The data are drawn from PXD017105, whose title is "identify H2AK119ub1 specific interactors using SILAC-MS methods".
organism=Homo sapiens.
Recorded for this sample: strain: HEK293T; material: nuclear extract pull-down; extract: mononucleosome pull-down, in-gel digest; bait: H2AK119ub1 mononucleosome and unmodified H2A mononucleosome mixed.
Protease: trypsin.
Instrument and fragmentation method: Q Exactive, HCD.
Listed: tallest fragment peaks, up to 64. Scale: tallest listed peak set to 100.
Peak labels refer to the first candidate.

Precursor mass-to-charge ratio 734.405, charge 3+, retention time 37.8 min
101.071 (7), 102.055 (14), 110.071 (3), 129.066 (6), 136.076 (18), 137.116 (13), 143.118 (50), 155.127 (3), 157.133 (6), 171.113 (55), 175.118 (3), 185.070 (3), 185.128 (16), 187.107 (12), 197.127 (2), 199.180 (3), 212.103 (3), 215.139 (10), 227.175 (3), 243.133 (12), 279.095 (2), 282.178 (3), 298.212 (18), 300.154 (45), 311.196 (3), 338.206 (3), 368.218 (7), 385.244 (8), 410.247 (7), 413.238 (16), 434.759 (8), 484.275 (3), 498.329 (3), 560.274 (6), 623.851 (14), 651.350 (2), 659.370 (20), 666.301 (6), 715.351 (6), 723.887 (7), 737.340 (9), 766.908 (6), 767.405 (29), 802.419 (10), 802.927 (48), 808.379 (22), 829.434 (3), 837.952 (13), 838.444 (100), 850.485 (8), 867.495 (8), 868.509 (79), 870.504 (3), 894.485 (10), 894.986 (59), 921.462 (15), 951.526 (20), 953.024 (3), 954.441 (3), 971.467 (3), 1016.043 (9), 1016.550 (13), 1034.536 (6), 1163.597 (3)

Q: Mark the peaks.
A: y1+ +R[Label:13C(6)15N(4)] = 185.13, y2+ +P = 282.18, y8+ = 868.51, y8++ = 434.76, y11++ +PR[Label:13C(6)15N(4)]D = 623.85, y12++ +A = 659.37, y13++ +E = 723.89, y14++ +S = 767.41, y15++ +A = 802.93, y16++ +A = 838.44, y17++ +L = 894.99, y18++ +L = 951.53, y19++ +E = 1016.04, b2+ +GL = 171.11, b3+ +E = 300.15, b4+ +L = 413.24, y16-H2O++ = 829.43, b11-H2O+ = 1034.54, a2+ = 143.12, a4+ = 385.24, internal LL-CO = 199.18, internal LE-CO = 215.14, internal LL = 227.18, internal LE = 243.13, internal LLA = 298.21, Imm-Q = 101.07, Imm-E = 102.06, y19++ iso1 = 1016.55

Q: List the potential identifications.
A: GLELLAASEAPR[Label:13C(6)15N(4)]DPPGQAK[Label:13C(6)15N(2)]PR[Label:13C(6)15N(4)]
Assignment confidence: 99%

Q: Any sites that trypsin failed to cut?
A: No missed cleavages.